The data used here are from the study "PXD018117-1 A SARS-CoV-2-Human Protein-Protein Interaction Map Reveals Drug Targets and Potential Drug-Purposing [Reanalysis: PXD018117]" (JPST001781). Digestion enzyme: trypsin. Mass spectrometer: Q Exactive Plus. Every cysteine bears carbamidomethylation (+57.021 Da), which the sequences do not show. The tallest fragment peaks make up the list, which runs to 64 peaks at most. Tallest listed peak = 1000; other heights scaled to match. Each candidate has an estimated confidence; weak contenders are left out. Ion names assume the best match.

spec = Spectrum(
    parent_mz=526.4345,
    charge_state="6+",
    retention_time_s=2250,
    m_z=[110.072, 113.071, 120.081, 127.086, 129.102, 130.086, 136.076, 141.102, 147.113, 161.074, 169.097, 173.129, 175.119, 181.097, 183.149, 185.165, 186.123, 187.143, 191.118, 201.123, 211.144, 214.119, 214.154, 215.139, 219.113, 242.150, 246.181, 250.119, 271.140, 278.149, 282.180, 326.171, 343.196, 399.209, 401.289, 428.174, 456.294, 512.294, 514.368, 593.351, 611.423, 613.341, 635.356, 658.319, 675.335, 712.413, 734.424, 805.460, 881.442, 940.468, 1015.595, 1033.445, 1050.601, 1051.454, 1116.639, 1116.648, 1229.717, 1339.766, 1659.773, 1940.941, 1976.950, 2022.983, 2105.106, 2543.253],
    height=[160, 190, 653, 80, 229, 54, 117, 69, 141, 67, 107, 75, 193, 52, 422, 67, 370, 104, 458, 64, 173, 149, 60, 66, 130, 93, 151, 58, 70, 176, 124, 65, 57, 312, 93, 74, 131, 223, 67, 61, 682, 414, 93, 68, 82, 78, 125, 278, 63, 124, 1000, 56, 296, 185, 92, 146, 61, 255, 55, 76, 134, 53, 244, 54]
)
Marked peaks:
ion	m/z
y1 +R	175.12
y3 +SH	399.21
y4 +I	512.29
y5 +T	613.34
y6 +V	712.41
y19	1976.95
b2 +NV	214.12
b3 +G	271.14
b26+++	881.44
b19-H2O	2022.98
a2	186.12
int(PIA)	282.18
imm H	110.07
Peptide: NVGMPIAMLLHTDGAHERPGGDATVTISHR
Probability correct: 0.90
Precursor mass error: +0.8 ppm; Explained intensity: 22%